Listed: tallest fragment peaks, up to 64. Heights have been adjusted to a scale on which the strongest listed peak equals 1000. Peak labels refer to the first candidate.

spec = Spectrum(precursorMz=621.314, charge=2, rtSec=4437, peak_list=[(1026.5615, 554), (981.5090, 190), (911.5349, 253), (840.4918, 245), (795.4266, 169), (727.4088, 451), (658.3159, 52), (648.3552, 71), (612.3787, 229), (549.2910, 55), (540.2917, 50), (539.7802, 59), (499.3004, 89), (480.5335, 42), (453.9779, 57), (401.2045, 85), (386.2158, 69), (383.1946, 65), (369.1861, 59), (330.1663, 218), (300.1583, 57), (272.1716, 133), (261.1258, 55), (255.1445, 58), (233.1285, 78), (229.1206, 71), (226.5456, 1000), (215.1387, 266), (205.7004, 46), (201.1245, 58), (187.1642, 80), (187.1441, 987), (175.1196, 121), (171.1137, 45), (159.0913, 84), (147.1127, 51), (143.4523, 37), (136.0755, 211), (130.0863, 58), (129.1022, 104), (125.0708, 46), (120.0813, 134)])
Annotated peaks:
- y1, 147.1127
- y5, 549.2910
- y6, 648.3552
- y7, 795.4266
- y8, 981.5090
- y9^2, 539.7802
- b2, 261.1258
- y1-H2O, 129.1022
- y1-NH3, 130.0863
- a2, 233.1285
- imm F, 120.0813
- imm Y, 136.0755
- imm W, 159.0913
Assignment: YPWFVSDVTK
Match probability: 0.99
Other contenders: none close
Chemical formula: C61H84N12O16; Share of listed intensity explained: 19%; Cleavages seen: 6 of 9; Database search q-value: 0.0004
Likely also present: TLDAIDLINPR (2+, m/z 620.85): y1 175.1196, b2 215.1387, y2 272.1716, b3 330.1663, y3 386.2158, b4 401.2045, y4 499.3004, y6 727.4088, y7 840.4918, y8 911.5349, y9 1026.5615

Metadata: The sample material stems from Fomitopsis pinicola. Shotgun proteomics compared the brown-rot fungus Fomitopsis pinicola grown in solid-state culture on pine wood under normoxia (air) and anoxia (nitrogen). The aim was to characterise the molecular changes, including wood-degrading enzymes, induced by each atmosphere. The proteins underwent trypsin digestion. Note that the instrument was Orbitrap Exploris 480.